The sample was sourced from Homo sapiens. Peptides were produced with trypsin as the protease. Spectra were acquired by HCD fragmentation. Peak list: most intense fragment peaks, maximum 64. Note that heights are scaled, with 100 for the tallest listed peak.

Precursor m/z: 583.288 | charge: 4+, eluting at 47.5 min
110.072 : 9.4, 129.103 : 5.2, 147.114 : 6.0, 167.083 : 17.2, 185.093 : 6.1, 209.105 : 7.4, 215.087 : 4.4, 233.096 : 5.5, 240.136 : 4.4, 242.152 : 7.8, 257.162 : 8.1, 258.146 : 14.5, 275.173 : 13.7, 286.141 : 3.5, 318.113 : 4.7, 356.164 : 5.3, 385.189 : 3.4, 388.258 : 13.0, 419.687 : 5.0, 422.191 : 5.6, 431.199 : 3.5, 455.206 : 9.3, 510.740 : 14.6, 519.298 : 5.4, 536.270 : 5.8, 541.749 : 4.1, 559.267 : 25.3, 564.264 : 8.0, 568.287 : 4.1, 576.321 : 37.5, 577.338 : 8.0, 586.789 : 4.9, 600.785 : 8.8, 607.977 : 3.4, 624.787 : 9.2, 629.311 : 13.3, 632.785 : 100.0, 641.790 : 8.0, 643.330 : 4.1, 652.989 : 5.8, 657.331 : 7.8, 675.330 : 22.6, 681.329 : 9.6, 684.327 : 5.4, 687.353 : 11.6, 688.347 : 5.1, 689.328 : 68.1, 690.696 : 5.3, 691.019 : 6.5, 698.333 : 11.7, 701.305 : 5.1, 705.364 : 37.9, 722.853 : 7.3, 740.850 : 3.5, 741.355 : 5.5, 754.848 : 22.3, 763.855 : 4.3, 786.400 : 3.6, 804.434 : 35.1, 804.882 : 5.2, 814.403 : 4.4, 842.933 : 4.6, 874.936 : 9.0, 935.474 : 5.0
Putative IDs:
#1 EMLAHGGGREPM[+15.9949]LMVEGMLQK (prob. 99%)
PTMs: oxidation on M12
Monoisotopic mass: 2329.1051 Da
Explained intensity: 73%
Backbone bonds with an ion: 12 of 20
Protein match: Mitochondrial intermediate peptidase (MIPEP, Q99797)
Protein positions: 666-686
Organism: Homo sapiens
Measured neutral mass: 2329.123 Da
Stretches of unproven order: E1-L3, G6-M12
What each peak is: 147.11 [y(1)] | 275.17 [y(2)] | 388.26 [y(3)] | 519.30 [y(4)] | 576.32 [y(5)] | 705.36 [y(6)] | 804.43 [y(7)] | 935.47 [y(8)] | 874.94 [y(16)^2] | 629.31 [y(17)^3] | 652.99 [y(18)^3] | 641.79 [b(12)^2] | 698.33 [b(13)^2] | 763.86 [b(14)^2] | 129.10 [y(1)-18] | 257.16 [y(2)-18] | 258.15 [y(2)-17] | 687.35 [y(6)-18] | 842.93 [y(16)-64^2] | 356.16 [b(3)-18] | 564.26 [b(5)-18] | 510.74 [b(10)-18^2] | 559.27 [b(11)-18^2] | 632.79 [b(12)-18^2] | 689.33 [b(13)-18^2] | 754.85 [b(14)-18^2] | 804.88 [b(15)-17^2] | 233.10 [a(2)] | 209.11 [int AH] | 242.15 [int LQ] | 286.14 [int VEG] | 318.11 [int EGM] | 431.20 [int EGML] | 110.07 [imm. H]